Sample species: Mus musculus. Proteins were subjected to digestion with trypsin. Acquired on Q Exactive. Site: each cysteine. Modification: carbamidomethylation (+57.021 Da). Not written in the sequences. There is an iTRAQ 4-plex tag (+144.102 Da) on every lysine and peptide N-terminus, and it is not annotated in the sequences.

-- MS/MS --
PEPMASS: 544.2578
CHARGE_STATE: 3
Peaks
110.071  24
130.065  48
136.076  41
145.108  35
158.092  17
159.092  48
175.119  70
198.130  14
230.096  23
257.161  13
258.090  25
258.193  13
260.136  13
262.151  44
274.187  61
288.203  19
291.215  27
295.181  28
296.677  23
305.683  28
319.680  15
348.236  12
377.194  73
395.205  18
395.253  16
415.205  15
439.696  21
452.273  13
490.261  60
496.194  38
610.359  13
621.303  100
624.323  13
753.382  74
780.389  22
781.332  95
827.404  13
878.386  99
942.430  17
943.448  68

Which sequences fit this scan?
1) IHGWDPCMSEVR (99%)

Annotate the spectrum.
immonium H = 110.071; cleaved tag = 145.108; y1-NH3+ = 158.092; immonium W = 159.092; y1+ = 175.119; b2++ = 198.130; internal-PC-CO = 230.096; y2-NH3+ = 257.161; internal-PC = 258.090; b1+ = 258.193; y2+ = 274.187; b4++ = 319.680; b5++ = 377.194; b2+ = 395.253; y7++ = 439.696; b3+ = 452.273; y4+ = 490.261; internal-HGWD = 496.194; y5+ = 621.303; b5+ = 753.382; y6+ = 781.332; y7+ = 878.386

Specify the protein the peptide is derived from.
Predicted gene 4787 (Gm4787, B2RUD9), residues 397 to 408.

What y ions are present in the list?
y1, y2, y4, y5, y6 and y7.

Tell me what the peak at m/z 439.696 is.
The identity of the m/z 439.696 peak is y7++: the last 7 residues (PCMSEVR), charge 2+.

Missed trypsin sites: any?
None.